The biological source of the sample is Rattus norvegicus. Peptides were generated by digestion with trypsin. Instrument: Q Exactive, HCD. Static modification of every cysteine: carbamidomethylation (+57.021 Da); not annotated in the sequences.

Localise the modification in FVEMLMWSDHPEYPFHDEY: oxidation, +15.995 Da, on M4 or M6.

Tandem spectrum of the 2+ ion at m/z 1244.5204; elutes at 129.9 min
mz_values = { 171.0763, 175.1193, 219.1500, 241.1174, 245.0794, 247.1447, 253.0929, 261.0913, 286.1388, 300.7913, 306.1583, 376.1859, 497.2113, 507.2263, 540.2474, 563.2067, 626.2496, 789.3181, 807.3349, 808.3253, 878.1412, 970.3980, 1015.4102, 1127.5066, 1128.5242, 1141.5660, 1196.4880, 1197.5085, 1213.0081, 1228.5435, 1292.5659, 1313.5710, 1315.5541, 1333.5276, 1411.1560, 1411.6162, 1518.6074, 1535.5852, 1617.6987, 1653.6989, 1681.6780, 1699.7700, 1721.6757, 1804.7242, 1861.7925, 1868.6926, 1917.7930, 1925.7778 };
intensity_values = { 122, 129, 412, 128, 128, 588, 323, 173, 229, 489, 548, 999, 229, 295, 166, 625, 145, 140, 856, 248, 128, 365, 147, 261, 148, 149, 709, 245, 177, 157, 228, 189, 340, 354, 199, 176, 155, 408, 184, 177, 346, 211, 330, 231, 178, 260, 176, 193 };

For b4 at 507.2263 and y14 at 1868.6926, M6 gives a match and placement on M4 gives none. The modification lies on M6, hence FVEMLM[+15.9949]WSDHPEYPFHDEY.

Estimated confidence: 98%
Peaks accounted for:
a2 219.1500
b2 247.1447
internal-DH 253.0929
internal-EM 261.0913
b3 376.1859
internal-PFHD 497.2113
b4 507.2263
y4 563.2067
y6-H2O 789.3181
y6 807.3349
y7 970.3980
y9 1196.4880
b10-CH4SO 1228.5435
b10 1292.5659
y10-H2O 1315.5541
y10 1333.5276
y12 1535.5852
b13-CH4SO 1617.6987
a13 1653.6989
b13 1681.6780
y13 1721.6757
y14-CH4SO 1804.7242
y14 1868.6926
y15-CH4SO 1917.7930